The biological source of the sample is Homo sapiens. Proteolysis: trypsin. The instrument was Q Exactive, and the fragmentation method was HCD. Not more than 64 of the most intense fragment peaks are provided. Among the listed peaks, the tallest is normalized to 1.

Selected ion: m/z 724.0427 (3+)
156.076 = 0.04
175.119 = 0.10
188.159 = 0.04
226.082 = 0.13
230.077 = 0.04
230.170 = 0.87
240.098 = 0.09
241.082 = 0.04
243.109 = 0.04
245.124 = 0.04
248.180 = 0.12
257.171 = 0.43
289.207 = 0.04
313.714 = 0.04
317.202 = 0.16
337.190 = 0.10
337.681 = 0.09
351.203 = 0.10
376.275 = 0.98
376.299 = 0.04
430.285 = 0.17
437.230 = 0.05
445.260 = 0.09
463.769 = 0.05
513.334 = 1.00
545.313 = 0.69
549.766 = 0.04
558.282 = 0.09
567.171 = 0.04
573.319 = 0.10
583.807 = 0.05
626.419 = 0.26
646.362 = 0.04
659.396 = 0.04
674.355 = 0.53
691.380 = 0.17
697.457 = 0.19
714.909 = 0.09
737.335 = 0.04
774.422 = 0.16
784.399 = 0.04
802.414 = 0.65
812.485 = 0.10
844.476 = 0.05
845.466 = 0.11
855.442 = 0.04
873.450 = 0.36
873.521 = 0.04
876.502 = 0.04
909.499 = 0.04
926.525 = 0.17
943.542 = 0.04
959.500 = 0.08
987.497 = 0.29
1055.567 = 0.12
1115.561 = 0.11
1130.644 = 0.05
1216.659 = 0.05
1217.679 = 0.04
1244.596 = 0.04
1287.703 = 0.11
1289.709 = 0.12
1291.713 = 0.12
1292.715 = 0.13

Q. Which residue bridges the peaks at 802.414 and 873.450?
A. The separation is 71.036, consistent with alanine (A) at residue mass 71.037.

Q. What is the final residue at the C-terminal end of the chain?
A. Lysine, written K.

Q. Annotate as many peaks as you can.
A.
376.275  y1 +K(+229.16)
513.334  y2 +H
257.171  y2 2+
626.419  y3 +L
313.714  y3 2+
697.457  y4 +A
812.485  y5 +D
926.525  y6 +N
463.769  y6 2+
1055.567  y7 +E
317.202  b1 +(+229.16)-S
430.285  b2 +L
545.313  b3 +D
674.355  b4 +E
802.414  b5 +Q
873.450  b6 +A
987.497  b7 +N
1115.561  b8 +Q
1244.596  b9 +E
909.499  y6-NH3
583.807  y8-NH3 2+
784.399  b5-H2O
855.442  b6-H2O
289.207  a1
646.362  a4
774.422  a5
959.500  a7
230.077  internal-ND
243.109  internal-NQ
230.170  whole tag

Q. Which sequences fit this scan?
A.
#1 (+229.16)-SLDEQANQENDALHK(+229.16)	99%